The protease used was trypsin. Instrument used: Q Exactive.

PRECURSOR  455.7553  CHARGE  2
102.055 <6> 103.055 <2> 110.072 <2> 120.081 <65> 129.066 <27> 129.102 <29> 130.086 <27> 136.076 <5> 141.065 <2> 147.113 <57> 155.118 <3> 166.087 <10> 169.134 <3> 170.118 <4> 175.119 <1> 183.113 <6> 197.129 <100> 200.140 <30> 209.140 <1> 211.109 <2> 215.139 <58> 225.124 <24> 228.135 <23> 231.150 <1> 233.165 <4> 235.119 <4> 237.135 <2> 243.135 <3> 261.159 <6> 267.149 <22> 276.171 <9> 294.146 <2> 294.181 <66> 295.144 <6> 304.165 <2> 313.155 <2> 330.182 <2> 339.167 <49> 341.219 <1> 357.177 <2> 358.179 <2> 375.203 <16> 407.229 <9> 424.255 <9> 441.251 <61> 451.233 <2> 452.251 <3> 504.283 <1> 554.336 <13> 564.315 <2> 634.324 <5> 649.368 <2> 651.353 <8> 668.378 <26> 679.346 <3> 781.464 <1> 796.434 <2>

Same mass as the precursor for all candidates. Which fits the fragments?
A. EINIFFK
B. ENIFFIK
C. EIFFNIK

Answer: A (EINIFFK). b and y ions matched in the spectrum: 8 for A, 4 for B and 5 for C.

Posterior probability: 0.99
Labelled peaks: 147.113 y1 | 294.181 y2 | 441.251 y3 | 554.336 y4 | 668.378 y5 | 781.464 y6 | 243.135 b2 | 357.177 b3 | 129.102 y1-H2O | 130.086 y1-NH3 | 276.171 y2-H2O | 651.353 y5-NH3 | 225.124 b2-H2O | 339.167 b3-H2O | 452.251 b4-H2O | 102.055 a1 | 215.139 a2 | 200.140 int. IN-CO | 228.135 int. IN | 233.165 int. IF-CO | 261.159 int. IF | 267.149 int. FF-CO | 295.144 int. FF | 341.219 int. INI | 375.203 int. NIF | 120.081 F immonium